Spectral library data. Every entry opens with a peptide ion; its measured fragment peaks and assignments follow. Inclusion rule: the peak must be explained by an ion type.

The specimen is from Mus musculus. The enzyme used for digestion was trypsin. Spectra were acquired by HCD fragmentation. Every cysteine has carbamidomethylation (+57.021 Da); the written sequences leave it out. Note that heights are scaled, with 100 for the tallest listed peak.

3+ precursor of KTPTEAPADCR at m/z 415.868
102.055	27	imm E
112.087	10	imm R-NH3
158.092	12	y1-NH3
175.119	53	y1
212.138	26	b2-H2O
270.144	11	b5-H2O(2+)
284.123	14	internal PAD
309.636	100	y5(2+)
328.151	29	internal PTE
335.149	100	y2
399.183	36	internal PTEA
410.238	16	b4-H2O
450.175	29	y3
521.211	65	y4
557.292	36	b5
601.239	9	y5-NH3
610.315	13	b6-H2O
618.266	93	y5
628.326	19	b6
Certainty: very strong

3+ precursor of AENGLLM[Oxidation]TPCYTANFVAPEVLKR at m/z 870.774
201.086	19	b2
258.090	6	internal PC
261.126	9	internal LM[Oxidation]
285.157	18	internal NGL
371.235	13	y6(2+)
372.149	17	b4
406.753	11	y7(2+)
416.296	6	y3
457.239	23	a5
468.207	11	b5-NH3
485.234	12	b5
515.367	9	y4
522.199	7	internal TPCY
581.296	10	b6-NH3
598.318	8	b6
741.461	100	y6
745.349	8	b7
812.500	92	y7
828.386	7	b8-H2O
829.383	8	b8-NH3
846.401	12	b8
874.444	11	y15-NH3(2+)
882.958	52	y15(2+)
911.568	64	y8
924.969	8	y16-NH3(2+)
933.481	29	y16(2+)
998.473	8	y17-NH3(2+)
1006.999	18	y17(2+)
1055.015	7	y18-NH3(2+)
1058.639	27	y9
1063.542	24	y18(2+)
1148.599	9	y20(2+)
1172.683	33	y10
1243.717	23	y11
1344.769	17	y12
1764.916	14	y15
Certainty: very strong

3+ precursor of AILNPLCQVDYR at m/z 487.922
101.071	12	imm Q
133.043	19	imm C(cam)
136.076	13	imm Y
157.134	70	a2
175.119	35	y1
185.128	36	b2
338.182	100	y2
412.255	22	b4
453.209	30	y3
552.279	21	y4
680.337	23	y5
840.366	44	y6
1050.504	13	y8
Certainty: very strong

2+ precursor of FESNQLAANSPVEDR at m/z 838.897
120.081	18	imm F
175.119	16	y1
202.082	6	internal SN
243.109	8	internal NQ
249.123	17	a2
277.118	22	b2
290.146	10	y2
330.140	15	internal SNQ
346.139	2	b3-H2O
356.193	4	internal NQL
364.150	7	b3
398.203	3	internal NSPV
419.187	7	y3
443.224	5	internal SNQL
459.182	3	internal ESNQ
460.182	5	b4-H2O
478.192	7	b4
518.260	2	y4
588.240	3	b5-H2O
589.224	10	b5-NH3
598.284	4	y5-NH3
606.250	11	b5
615.309	25	y5
691.343	2	a6
701.325	3	b6-H2O
702.338	27	y6
719.334	6	b6
773.348	3	b7-NH3
790.372	3	b7
799.357	5	y7-NH3
816.383	34	y7
830.375	3	precursor-NH3(2+)
870.397	5	y8-NH3
887.420	67	y8
940.444	3	y9-H2O
941.433	7	y9-NH3
958.457	100	y9
1071.542	43	y10
1182.575	4	y11-NH3
1199.600	10	y11
1313.647	4	y12
1383.651	3	y13-NH3
1400.675	10	y13
Certainty: very strong